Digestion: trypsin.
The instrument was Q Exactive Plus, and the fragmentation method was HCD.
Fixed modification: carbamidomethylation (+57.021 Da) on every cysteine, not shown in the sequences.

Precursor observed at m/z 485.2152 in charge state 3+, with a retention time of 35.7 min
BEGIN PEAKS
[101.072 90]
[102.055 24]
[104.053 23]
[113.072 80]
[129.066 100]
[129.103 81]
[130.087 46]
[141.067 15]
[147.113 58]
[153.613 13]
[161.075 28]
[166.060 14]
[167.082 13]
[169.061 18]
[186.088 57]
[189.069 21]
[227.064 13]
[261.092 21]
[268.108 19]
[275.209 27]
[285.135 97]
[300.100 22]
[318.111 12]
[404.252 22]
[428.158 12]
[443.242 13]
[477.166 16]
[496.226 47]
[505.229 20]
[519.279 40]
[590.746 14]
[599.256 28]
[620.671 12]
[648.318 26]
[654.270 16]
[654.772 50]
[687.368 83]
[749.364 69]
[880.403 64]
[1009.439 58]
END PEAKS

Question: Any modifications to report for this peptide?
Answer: No, none to report.

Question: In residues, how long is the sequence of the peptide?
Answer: The peptide is 13 residues long.

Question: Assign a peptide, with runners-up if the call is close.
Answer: AGQGMEMTEDEKK
Assignment confidence: 0.99

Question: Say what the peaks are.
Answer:
b2+ 129.066
a2+ 101.072
y1-H2O+ 129.103
y6+ 749.364
y7+ 880.403
y8+ 1009.439
y1+ 147.113
internal GQ 186.088
y11-NH3++ 654.772
y8-H2O++ 496.226
y1-NH3+ 130.087
y4+ 519.279
internal GM-CO 161.075
y10++ 599.256
y2+ 275.209
y5+ 648.318
imm(E) 102.055
imm(M) 104.053
internal GME-H2O 300.100
y3+ 404.252
internal GM 189.069
internal ME 261.092
y8++ 505.229
b12++ 654.270
internal MTED 477.166
y10-NH3++ 590.746
b5-NH3+ 428.158
internal GME 318.111

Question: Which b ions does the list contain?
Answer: b2 and b12.